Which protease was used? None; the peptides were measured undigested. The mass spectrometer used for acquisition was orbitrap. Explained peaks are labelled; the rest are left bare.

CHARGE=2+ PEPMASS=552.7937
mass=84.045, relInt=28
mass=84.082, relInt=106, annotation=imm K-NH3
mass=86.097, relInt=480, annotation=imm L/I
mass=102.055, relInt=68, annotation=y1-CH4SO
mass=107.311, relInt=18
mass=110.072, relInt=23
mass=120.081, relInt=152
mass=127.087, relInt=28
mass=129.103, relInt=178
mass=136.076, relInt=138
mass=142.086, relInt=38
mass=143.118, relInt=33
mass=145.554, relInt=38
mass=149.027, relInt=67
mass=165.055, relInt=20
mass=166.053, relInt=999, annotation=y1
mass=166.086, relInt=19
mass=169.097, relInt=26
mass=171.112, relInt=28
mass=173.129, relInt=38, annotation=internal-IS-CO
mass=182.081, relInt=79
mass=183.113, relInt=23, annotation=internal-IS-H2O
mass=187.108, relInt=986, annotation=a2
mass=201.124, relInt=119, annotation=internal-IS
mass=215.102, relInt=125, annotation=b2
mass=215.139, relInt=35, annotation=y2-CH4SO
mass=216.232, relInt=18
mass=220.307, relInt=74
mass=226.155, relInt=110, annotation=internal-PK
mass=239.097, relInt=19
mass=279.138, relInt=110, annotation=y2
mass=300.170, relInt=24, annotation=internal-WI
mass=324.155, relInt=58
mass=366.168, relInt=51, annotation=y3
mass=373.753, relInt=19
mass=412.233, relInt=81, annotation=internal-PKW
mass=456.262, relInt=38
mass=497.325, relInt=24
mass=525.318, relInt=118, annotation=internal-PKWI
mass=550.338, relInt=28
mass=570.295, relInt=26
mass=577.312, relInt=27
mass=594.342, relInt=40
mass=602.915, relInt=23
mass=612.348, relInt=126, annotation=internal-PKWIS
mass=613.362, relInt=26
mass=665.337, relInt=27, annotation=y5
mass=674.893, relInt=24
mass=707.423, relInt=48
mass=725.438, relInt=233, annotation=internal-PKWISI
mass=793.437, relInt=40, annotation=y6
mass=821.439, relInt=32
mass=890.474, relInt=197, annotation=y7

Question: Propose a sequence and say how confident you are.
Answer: DVPKWISIM[Oxidation]
ID confidence: 0.99

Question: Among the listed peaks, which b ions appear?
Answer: b2.

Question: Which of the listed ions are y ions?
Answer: y1, y2, y3, y5, y6 and y7.

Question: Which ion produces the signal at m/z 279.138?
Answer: The signal at m/z 279.138 corresponds to y2, namely the last 2 residues (IM), charge 1+.

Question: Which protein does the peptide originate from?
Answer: Annexin A2 (ANXA2, P07355), residues 209 to 217; the same sequence is also encoded elsewhere (other genes: 1).